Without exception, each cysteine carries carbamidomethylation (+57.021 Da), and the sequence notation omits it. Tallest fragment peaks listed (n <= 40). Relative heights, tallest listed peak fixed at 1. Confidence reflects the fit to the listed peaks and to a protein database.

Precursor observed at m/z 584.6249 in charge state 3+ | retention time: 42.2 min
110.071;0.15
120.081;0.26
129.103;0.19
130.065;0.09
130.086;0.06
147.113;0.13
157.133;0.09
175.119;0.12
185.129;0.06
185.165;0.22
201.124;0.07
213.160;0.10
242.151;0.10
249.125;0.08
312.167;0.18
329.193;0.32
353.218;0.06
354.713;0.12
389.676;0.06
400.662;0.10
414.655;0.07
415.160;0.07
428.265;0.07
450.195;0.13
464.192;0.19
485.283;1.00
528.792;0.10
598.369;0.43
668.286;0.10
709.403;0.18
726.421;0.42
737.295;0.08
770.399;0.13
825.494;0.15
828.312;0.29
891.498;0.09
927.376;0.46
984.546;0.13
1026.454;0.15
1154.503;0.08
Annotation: {"y1 +R": 175.119, "y3 +PG": 329.193, "y4 +V": 428.265, "y5 +G": 485.283, "y6 +L": 598.369, "y7 +Q": 726.421, "y8 +V": 825.494, "b6": 668.286, "b7 +C": 828.312, "b7(2+)": 414.655, "b8 +V": 927.376, "b8(2+)": 464.192, "b9 +V": 1026.454, "b10 +Q": 1154.503, "y3-17": 312.167, "y7-17": 709.403, "int QL": 242.151, "imm. H": 110.071, "b7(2+) 13C": 415.160}
Assignment: TAGHDWCVVQLGVPGR [99%]
Modified residues: only the fixed ones
Chemical formula: C76H118N24O22S
Intensity explained: 66%
Cleavages seen: 9 of 15
Protein: Allantoate amidinohydrolase (allc, A0A8D3E0B3)
Location: 70-85
Precursor neutral mass: 1750.853 Da

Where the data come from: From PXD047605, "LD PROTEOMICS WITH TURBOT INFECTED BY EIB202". The material is from Scophthalmus maximus. Recorded for this sample: material: liver lipid droplets; time: 48 hours post-injection; treatment: PBS injection (control). Digest: trypsin. Acquisition details: instrument Q Exactive HF, fragmentation HCD.